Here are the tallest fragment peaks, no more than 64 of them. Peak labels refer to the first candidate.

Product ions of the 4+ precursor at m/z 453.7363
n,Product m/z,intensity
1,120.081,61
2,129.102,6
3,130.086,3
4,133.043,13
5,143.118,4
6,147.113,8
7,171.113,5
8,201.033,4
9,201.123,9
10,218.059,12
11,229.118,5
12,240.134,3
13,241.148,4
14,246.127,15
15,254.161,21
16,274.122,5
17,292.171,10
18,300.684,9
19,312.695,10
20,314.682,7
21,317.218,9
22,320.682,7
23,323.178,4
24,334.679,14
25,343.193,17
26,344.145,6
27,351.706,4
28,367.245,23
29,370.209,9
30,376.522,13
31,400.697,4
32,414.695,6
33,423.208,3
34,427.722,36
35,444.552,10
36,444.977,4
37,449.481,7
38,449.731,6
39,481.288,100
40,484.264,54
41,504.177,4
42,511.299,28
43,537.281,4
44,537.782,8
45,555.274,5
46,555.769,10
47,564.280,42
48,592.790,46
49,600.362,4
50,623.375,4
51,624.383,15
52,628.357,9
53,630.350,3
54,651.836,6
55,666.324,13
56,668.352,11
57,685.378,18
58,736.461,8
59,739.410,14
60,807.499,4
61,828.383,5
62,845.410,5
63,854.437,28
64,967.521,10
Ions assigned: 120.081 is imm. F; 129.102 is y1-18; 130.086 is y1-17; 133.043 is imm. C(cam); 143.118 is internal IG-28; 147.113 is y1; 171.113 is internal IG; 201.123 is internal LD-28; 218.059 is internal GC[+57.0215]; 229.118 is internal LD; 241.148 is b4(2+); 246.127 is internal C[+57.0215]L-28; 254.161 is b2; 274.122 is internal C[+57.0215]L; 312.695 is y6(2+); 314.682 is b5(2+); 317.218 is y3; 323.178 is y9(3+); 334.679 is b6-17(2+); 343.193 is b6(2+); 344.145 is internal LDD; 367.245 is b3; 370.209 is y7(2+); 376.522 is y10(3+); 414.695 is b7-17(2+); 423.208 is b7(2+); 427.722 is y8(2+); 444.552 is y12(3+); 449.481 is prec-17(4+); 449.731 is prec-17(4+)+i; 481.288 is b4; 484.264 is y9(2+); 504.177 is internal C[+57.0215]LDD; 511.299 is y5; 555.274 is y10-18(2+); 555.769 is y10-17(2+); 564.280 is y10(2+); 592.790 is y11(2+); 600.362 is a5; 624.383 is y6; 628.357 is b5; 666.324 is y12(2+); 668.352 is b6-17; 685.378 is b6; 739.410 is y7; 828.383 is b7-17; 845.410 is b7; 854.437 is y8; 967.521 is y9
Possible peptides:
- RPLNFGC[+57.0215]LDDIGHGIK (0.99)
PTMs: carbamidomethylation on C7 | Formula: C79H126N24O23S | Mass error: +0.7 ppm | Matched intensity: 90%

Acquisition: The sample: run type: standard. Fragmentation: HCD. Origin: chemical peptide synthesis.